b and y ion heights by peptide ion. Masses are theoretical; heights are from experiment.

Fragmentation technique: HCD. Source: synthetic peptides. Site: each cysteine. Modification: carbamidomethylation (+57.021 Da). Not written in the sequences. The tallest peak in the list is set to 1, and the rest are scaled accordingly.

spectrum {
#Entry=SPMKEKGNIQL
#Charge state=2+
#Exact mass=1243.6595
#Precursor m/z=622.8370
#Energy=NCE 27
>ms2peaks
185.092;0.192 <b2>
260.160;0.308 <y2>
316.133;0.038 <b3>
373.245;0.038 <y3>
444.228;0.077 <b4>
493.260;0.154 <b9++>
530.795;0.115 <y9++>
557.290;1.000 <b10++>
573.270;0.115 <b5>
579.321;0.231 <y10++>
672.404;0.077 <y6>
701.365;0.077 <b6>
801.446;0.269 <y7>
872.429;0.115 <b8>
929.541;0.231 <y8>
985.514;0.539 <b9>
1060.582;0.154 <y9>
}

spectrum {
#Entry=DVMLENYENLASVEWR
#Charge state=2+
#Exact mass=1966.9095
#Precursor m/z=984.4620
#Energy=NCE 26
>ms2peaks
175.119;0.200 <y1>
215.103;0.440 <b2>
346.143;1.000 <b3>
361.198;0.510 <y2>
459.227;0.370 <b4>
490.241;0.960 <y3>
588.270;0.230 <b5>
589.309;0.320 <y4>
676.341;0.990 <y5>
702.313;0.120 <b6>
747.378;0.930 <y6>
811.894;0.070 <y13++>
860.462;0.250 <y7>
865.376;0.300 <b7>
877.414;0.100 <y14++>
974.505;0.630 <y8>
994.419;0.060 <b8>
1103.548;0.800 <y9>
1108.462;0.050 <b9>
1221.546;0.300 <b10>
1266.611;0.460 <y10>
1292.583;0.090 <b11>
1380.654;0.700 <y11>
1509.697;0.450 <y12>
1622.781;0.070 <y13>
}

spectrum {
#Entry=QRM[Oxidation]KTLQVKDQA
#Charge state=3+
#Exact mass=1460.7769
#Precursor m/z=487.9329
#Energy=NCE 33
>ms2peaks
218.114;0.140 <y2>
285.167;0.130 <b2>
331.176;0.320 <b5++>
387.718;0.200 <b6++>
451.751;0.150 <y8++>
501.282;0.650 <b8++>
560.297;1.000 <b4>
565.329;0.140 <b9++>
622.843;0.220 <b10++>
661.345;0.130 <b5>
688.362;0.460 <y6>
774.429;0.100 <b6>
801.446;0.170 <y7>
902.494;0.120 <y8>
}

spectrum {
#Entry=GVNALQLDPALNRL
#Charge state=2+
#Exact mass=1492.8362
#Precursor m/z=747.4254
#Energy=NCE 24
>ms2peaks
157.097;0.040 <b2>
271.140;0.230 <b3>
288.203;0.050 <y2>
342.177;0.470 <b4>
402.246;0.150 <y3>
455.261;0.390 <b5>
456.269;0.050 <y8++>
515.330;0.070 <y4>
520.298;0.020 <y9++>
576.840;0.050 <y10++>
583.320;0.200 <b6>
586.367;0.030 <y5>
612.359;0.020 <y11++>
669.380;0.090 <y12++>
681.878;0.090 <b13++>
683.420;1.000 <y6>
696.404;0.220 <b7>
798.447;0.640 <y7>
811.431;0.170 <b8>
908.484;0.020 <b9>
911.531;0.580 <y8>
979.521;0.020 <b10>
1039.589;0.790 <y9>
1092.605;0.040 <b11>
1152.674;0.280 <y10>
1206.648;0.020 <b12>
1223.711;0.080 <y11>
1337.754;0.020 <y12>
}

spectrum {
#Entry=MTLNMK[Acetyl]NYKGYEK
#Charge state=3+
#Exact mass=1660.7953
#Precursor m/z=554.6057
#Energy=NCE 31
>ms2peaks
147.113;0.170 <y1>
233.095;0.250 <b2>
276.155;0.080 <y2>
346.180;0.020 <b3>
439.219;0.030 <y3>
451.224;0.010 <y7++>
460.222;0.020 <b4>
496.240;0.270 <y4>
536.277;0.250 <y8++>
601.797;0.400 <y9++>
624.335;0.130 <y5>
658.819;1.000 <y10++>
715.361;0.900 <y11++>
765.885;0.730 <y12++>
787.398;0.120 <y6>
901.441;0.340 <y7>
1071.547;0.280 <y8>
1202.587;0.200 <y9>
1316.630;0.130 <y10>
}

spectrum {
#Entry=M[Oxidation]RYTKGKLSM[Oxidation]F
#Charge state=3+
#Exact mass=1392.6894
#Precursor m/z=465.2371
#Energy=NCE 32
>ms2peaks
166.086;1.000 <y1>
284.631;0.062 <b4++>
304.144;0.136 <b2>
313.122;0.111 <y2>
348.679;0.074 <b5++>
400.154;0.074 <y3>
441.237;0.210 <b7++>
467.207;0.173 <b3>
497.779;0.185 <b8++>
541.295;0.235 <b9++>
568.255;0.654 <b4>
614.812;0.235 <b10++>
696.350;0.111 <b5>
698.354;0.395 <y6>
753.371;0.049 <b6>
826.449;0.049 <y7>
881.466;0.037 <b7>
}

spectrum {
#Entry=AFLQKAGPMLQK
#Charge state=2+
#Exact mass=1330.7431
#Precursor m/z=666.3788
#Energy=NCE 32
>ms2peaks
147.113;0.420 <y1>
219.113;1.000 <b2>
275.171;0.230 <y2>
332.197;0.350 <b3>
388.255;0.170 <y3>
436.755;0.080 <y8++>
460.255;0.120 <b4>
500.784;0.070 <y9++>
519.296;0.040 <y4>
557.326;0.290 <y10++>
588.350;0.060 <b5>
616.349;0.230 <y5>
630.860;0.160 <y11++>
659.388;0.160 <b6>
673.370;0.520 <y6>
716.409;0.080 <b7>
744.407;0.890 <y7>
813.462;0.040 <b8>
872.502;0.690 <y8>
944.502;0.170 <b9>
1000.561;0.240 <y9>
1057.586;0.170 <b10>
1113.645;0.200 <y10>
1185.645;0.130 <b11>
}

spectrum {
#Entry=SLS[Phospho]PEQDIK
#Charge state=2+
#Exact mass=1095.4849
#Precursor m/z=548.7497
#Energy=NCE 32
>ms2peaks
147.113;0.570 <y1>
201.123;0.440 <b2>
260.197;0.670 <y2>
365.193;0.360 <y6++>
368.122;0.120 <b3>
375.224;0.120 <y3>
503.282;0.260 <y4>
632.325;0.220 <y5>
722.276;0.030 <b6>
729.378;1.000 <y6>
896.376;0.200 <y7>
}

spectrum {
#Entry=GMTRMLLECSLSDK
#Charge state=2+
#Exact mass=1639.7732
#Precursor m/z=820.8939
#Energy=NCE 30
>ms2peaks
147.113;0.620 <y1>
189.069;0.050 <b2>
262.140;0.600 <y2>
290.117;0.030 <b3>
349.172;1.000 <y3>
446.218;0.110 <b4>
462.256;0.200 <y4>
466.738;0.110 <b8++>
546.754;0.070 <b9++>
549.288;0.240 <y5>
577.258;0.120 <b5>
590.270;0.100 <b10++>
690.343;0.330 <b6>
709.319;0.340 <y6>
726.863;0.080 <y12++>
803.427;0.630 <b7>
838.361;0.270 <y7>
932.469;0.680 <b8>
951.445;0.200 <y8>
1064.529;0.160 <y9>
1092.500;0.220 <b9>
1179.532;0.400 <b10>
1195.570;0.110 <y10>
1292.616;0.490 <b11>
1379.648;0.280 <b12>
1494.675;0.580 <b13>
}

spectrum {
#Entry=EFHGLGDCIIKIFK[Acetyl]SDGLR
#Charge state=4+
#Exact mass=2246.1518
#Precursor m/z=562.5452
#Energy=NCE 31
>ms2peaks
175.119;0.100 <y1>
288.203;0.030 <y2>
345.224;0.620 <y3>
359.198;0.020 <y6++>
414.177;0.160 <b3>
432.732;0.030 <y7++>
458.685;0.080 <b8++>
460.251;0.340 <y4>
471.199;0.080 <b4>
547.283;1.000 <y5>
553.322;0.480 <y9++>
584.283;0.110 <b5>
609.864;0.790 <y10++>
641.304;0.090 <b6>
666.406;0.250 <y11++>
692.358;0.200 <b12++>
717.389;0.170 <y6>
746.421;0.080 <y12++>
756.331;0.300 <b7>
765.892;0.160 <b13++>
864.457;0.380 <y7>
916.362;0.340 <b8>
977.541;0.500 <y8>
1029.446;0.110 <b9>
1105.636;0.120 <y9>
1142.530;0.190 <b10>
}

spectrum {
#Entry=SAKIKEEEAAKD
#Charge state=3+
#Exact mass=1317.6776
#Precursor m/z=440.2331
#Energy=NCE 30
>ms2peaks
134.045;0.759 <y1>
159.076;0.621 <b2>
262.140;0.448 <y2>
287.171;0.103 <b3>
329.200;0.172 <b6++>
333.177;0.276 <y3>
393.721;0.069 <b7++>
400.255;0.345 <b4>
404.214;0.414 <y4>
458.243;0.103 <b8++>
460.222;0.345 <y8++>
493.761;0.310 <b9++>
516.764;0.345 <y9++>
529.280;0.207 <b10++>
533.257;0.207 <y5>
580.812;1.000 <y10++>
616.330;0.172 <y11++>
662.299;0.138 <y6>
791.342;0.207 <y7>
919.437;0.172 <y8>
986.515;0.172 <b9>
1057.552;0.241 <b10>
}

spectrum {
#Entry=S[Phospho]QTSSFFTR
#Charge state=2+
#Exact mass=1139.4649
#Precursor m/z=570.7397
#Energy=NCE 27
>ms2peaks
175.119;0.160 <y1>
276.167;0.220 <y2>
296.064;0.220 <b2>
397.112;0.120 <b3>
423.235;0.350 <y3>
570.303;0.590 <y4>
657.336;0.660 <y5>
744.367;1.000 <y6>
845.415;0.840 <y7>
}

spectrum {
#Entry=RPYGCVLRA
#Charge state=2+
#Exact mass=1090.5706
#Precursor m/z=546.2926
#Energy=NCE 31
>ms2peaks
246.156;0.040 <y2>
254.161;0.050 <b2>
317.642;0.050 <b5++>
359.240;0.030 <y3>
367.176;0.040 <b6++>
417.224;0.030 <b3>
458.309;0.030 <y4>
468.242;0.250 <y8++>
474.246;0.020 <b4>
501.769;0.500 <b8++>
634.277;0.220 <b5>
675.361;0.170 <y6>
733.345;0.440 <b6>
838.424;0.200 <y7>
846.429;0.290 <b7>
935.477;1.000 <y8>
}